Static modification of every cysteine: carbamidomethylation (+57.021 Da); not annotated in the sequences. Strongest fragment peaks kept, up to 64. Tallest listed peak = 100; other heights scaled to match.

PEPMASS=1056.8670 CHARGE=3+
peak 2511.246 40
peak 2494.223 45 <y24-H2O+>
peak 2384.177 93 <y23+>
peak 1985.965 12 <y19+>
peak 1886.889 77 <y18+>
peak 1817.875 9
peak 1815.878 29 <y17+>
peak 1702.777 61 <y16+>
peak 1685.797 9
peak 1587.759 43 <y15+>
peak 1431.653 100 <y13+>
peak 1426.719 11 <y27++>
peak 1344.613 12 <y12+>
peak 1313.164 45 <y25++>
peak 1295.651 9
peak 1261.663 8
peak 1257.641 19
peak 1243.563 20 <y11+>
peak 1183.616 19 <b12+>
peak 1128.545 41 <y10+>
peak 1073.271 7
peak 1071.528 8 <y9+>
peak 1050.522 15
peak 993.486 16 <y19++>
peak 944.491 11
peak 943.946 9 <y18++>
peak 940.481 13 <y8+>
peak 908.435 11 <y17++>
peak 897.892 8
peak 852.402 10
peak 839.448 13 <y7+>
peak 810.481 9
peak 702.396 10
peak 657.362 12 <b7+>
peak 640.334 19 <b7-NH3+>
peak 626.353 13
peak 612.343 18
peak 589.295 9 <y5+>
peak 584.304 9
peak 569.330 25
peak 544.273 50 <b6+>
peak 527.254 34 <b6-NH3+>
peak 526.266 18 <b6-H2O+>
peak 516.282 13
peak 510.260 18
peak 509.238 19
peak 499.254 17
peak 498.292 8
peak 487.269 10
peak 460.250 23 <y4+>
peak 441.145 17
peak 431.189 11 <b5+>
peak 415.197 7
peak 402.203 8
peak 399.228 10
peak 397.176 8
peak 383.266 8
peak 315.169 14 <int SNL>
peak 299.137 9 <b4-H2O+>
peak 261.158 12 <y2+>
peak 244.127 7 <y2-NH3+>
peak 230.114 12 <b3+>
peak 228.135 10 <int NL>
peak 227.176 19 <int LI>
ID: AASSNLIQGDIIVAIDGVSTDGMTHLEAQNK (confidence 0.99)
Modifications: none | Theoretical neutral mass: 3167.5769 Da | Mass error: +0.7 ppm | Explained intensity: 72% | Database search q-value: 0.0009 | Source protein: LIM domain-binding protein 3a isoform 2 (ldb3a, A0AB13ABV2) | Residues: 39-69 | Species: Danio rerio | Precursor neutral mass: 3167.579 Da | Order not fixed by the main ion series: A1-S3, G9-I12, G17-V18, H25-L26, A28-Q29, N30-K31

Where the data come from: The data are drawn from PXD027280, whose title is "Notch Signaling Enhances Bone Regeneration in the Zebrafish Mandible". The sample was sourced from Danio rerio. Conditions of this sample: material: regenerating mandible tissue. Enzymatic digestion was performed using trypsin. Spectra were acquired on Q Exactive HF. Fragments with a clear isotope pattern were recalculated as singly charged ions.